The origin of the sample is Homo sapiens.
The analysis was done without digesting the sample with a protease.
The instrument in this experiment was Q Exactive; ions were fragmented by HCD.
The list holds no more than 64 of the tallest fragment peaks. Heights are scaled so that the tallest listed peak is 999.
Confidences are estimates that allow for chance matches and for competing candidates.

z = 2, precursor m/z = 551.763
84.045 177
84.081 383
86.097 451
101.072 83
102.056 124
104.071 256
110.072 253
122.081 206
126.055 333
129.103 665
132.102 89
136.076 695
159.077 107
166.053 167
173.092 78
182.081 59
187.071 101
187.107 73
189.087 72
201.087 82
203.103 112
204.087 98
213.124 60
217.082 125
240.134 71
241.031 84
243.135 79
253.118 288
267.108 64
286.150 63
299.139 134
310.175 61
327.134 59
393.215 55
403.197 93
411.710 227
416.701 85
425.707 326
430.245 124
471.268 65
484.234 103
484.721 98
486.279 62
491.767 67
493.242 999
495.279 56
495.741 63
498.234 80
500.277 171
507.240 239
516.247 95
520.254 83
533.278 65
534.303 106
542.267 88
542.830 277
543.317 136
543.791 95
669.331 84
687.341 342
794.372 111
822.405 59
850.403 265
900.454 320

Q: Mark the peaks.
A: y2 +YA (253.12); b2 +RE (286.15); b4 +GK (471.27); b6 +TD (687.34); b7 +Y (850.40); b7(2+) (425.71); b8(2+) +Y (507.24); b6-H2O (669.33); b7-H2O(2+) (416.70); b8-H2O(2+) (498.23); a7 (822.41); Imm-E-H2O (84.05); Imm-K-NH3 (84.08); Imm-E (102.06); Imm-Y (136.08)

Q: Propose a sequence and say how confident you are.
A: REGKTDYYA, 0.95

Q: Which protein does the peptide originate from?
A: Large ribosomal subunit protein uL18 (RPL5, P46777), residues 24 to 32.

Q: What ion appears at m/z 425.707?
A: m/z 425.707 is b7(2+): the first 7 residues (REGKTDY), charge 2+.

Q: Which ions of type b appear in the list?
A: b2, b4, b6, b7 and b8.

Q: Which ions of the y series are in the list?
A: y2.